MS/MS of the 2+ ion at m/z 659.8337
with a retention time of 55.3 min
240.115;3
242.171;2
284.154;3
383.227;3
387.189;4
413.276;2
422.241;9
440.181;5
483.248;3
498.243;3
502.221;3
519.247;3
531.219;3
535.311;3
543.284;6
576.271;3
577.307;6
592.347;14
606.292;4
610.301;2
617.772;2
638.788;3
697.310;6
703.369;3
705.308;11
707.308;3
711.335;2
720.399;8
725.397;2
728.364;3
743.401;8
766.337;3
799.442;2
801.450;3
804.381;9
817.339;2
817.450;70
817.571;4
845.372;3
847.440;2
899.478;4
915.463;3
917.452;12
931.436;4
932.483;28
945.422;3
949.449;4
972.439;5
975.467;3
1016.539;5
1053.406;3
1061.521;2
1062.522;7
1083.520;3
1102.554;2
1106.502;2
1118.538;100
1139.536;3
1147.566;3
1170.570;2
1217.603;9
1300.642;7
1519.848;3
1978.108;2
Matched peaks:
422.241 → y3 +FQK
592.347 → y5 +GL
720.399 → y6 +Q
817.450 → y7 +P
932.483 → y8 +D
1061.521 → y9 +E
1118.538 → y10 +G
1217.603 → y11 +V
387.189 → b4
502.221 → b5 +D
703.369 → y6-NH3
915.463 → y8-NH3
766.337 → b8-H2O
Ranked matches:
1) TVGEDPQGLFQK | 99%
PTMs: none
Calculated mass: 1317.6565 Da
Matched intensity: 56%
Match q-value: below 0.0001
From protein: Polyunsaturated fatty acid lipoxygenase ALOX15 (ALOX15, P16050)
Protein's organism: Homo sapiens
Neutral mass: 1317.653 Da

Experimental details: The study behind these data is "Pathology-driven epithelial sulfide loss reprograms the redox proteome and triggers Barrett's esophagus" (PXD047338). This one is from Homo sapiens. Sample conditions: material: esophageal biopsy. The digesting enzyme was trypsin. Mass spectrometer used: timsTOF Pro 2.